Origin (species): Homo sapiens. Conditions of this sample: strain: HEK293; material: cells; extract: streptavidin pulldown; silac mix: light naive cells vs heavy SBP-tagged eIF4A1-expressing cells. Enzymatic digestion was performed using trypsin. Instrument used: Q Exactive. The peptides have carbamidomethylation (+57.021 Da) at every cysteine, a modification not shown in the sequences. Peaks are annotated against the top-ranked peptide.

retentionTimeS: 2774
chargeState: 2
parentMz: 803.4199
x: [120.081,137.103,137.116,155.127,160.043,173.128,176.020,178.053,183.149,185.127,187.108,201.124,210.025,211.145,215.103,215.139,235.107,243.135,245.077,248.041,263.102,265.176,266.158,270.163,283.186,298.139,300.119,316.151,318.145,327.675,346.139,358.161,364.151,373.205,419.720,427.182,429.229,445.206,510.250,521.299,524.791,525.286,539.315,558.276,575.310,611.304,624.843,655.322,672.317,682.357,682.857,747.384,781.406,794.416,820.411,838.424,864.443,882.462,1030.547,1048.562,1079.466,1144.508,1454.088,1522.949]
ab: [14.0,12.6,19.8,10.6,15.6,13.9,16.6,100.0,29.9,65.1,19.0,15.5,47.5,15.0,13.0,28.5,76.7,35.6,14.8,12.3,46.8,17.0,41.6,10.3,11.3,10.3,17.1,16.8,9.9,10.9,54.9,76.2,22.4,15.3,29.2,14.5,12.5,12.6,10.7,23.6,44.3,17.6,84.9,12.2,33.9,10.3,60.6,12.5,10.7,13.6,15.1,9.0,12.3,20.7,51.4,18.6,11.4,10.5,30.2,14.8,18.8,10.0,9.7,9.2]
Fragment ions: 173.13 -> internal VT-CO, 183.15 -> internal PI-CO, 185.13 -> y1, 187.11 -> internal DV-CO, 201.12 -> internal VT, 211.15 -> internal PI, 215.10 -> internal DV, 215.14 -> a2, 243.14 -> b2, 245.08 -> internal ED, 298.14 -> internal DVT-H2O, 300.12 -> internal PSD, 316.15 -> internal DVT, 358.16 -> b3, 419.72 -> y7^2, 521.30 -> y4-H2O, 524.79 -> y9^2, 539.32 -> y4, 558.28 -> b5, 575.31 -> y10^2, 624.84 -> y11^2, 655.32 -> b6, 682.36 -> y12^2, 682.86 -> y12^2+i, 794.42 -> precursor-H2O^2, 820.41 -> y7-H2O, 838.42 -> y7, 1030.55 -> y9-H2O, 1048.56 -> y9
Best hit: IEDVTPIPSDSTR[Label:13C(6)15N(4)]R[Label:13C(6)15N(4)] - 0.99
Formula: C54[13C]12H112N12[15N]8O25
Calculated mass: 1604.8273 Da
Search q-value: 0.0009
Source protein: Small ribosomal subunit protein uS11 (RPS14, P62263)
Position in protein: 129-142